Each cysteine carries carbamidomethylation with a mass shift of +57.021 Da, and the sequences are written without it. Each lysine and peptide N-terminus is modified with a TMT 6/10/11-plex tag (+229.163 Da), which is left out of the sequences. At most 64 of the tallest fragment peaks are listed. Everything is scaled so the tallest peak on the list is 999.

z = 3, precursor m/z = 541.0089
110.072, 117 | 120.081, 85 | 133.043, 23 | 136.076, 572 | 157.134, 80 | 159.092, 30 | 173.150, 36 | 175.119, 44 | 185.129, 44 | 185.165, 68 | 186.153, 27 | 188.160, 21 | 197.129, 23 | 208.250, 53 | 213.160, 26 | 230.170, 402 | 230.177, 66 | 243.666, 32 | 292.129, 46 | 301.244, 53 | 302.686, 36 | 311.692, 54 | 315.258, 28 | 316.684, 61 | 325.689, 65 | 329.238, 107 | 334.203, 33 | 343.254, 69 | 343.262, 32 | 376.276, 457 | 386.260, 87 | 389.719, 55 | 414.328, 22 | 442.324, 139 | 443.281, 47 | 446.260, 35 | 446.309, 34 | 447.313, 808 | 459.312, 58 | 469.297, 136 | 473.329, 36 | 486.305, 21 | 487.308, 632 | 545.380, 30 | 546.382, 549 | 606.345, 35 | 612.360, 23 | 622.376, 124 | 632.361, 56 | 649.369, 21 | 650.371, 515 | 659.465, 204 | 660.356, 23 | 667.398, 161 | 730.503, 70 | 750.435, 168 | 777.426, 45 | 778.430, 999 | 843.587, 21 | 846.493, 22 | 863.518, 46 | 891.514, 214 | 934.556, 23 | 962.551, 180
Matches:
  VGTYQLAIVAK, probability 99%
Calculated mass: 1620.0016 Da | Precursor mass error: +2.0 ppm | Explained intensity: 80% | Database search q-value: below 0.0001 | Protein match: Methylthioribose-1-phosphate isomerase (MRI1, Q9BV20) | Location: 260-270 | Species: Homo sapiens | Neutral mass: 1620.005 Da | Order not fixed by the main ion series: none
Peak identities: 778.430 is b_5 | 447.313 is y_2 | 487.308 is b_3 | 136.076 is Imm-Y | 546.382 is y_3 | 650.371 is b_4 | 376.276 is y_1 | 230.170 is whole tag | 891.514 is b_6 | 659.465 is y_4 | 962.551 is b_7 | 750.435 is a_5 | 469.297 is b_3-H2O | 622.376 is a_4 | 329.238 is b_1 | 386.260 is b_2 | 157.134 is LA-CO internal | 730.503 is y_5 | 185.165 is IV-CO internal | 459.312 is a_3 | 632.361 is b_4-H2O | 301.244 is a_1 | 292.129 is YQ internal | 863.518 is a_6 | 185.129 is LA internal | 213.160 is IV internal | 934.556 is a_7 | 843.587 is y_6

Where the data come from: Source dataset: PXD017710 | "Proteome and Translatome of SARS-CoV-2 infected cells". The analysed material came from Homo sapiens. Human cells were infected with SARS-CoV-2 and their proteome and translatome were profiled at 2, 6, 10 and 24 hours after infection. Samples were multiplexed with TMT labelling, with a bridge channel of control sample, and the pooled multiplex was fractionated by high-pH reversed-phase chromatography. The protein sample was treated with trypsin for digestion. The mass spectrometer used was Q Exactive HF, with HCD as the fragmentation method.